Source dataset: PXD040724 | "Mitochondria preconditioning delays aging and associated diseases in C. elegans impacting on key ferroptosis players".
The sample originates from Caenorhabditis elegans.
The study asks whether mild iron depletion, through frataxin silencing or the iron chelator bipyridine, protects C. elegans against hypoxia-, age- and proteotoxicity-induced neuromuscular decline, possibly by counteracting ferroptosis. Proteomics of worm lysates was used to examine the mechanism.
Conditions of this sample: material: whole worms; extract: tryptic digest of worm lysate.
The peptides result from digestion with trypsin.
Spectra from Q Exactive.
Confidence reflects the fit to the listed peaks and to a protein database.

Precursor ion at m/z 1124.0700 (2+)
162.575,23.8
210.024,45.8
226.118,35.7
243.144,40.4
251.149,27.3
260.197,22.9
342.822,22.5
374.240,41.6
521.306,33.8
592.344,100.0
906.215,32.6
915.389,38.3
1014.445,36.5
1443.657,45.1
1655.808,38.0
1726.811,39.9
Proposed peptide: ITGDFEDHVQSVDIVAFNKI - 0.90
Precursor mass error: +1.6 ppm
Backbone bonds with an ion: 7 of 19
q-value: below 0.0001
Neutral mass: 2246.125 Da
Order not fixed by the main ion series: I1-H8, Q10-D13, I14-V15, K19-I20
Labelled peaks: 592.344 y_5, 1443.657 b_13, 374.240 y_3, 243.144 int(NK), 1726.811 b_16, 915.389 b_8, 1655.808 b_15, 1014.445 b_9, 521.306 y_4, 260.197 y_2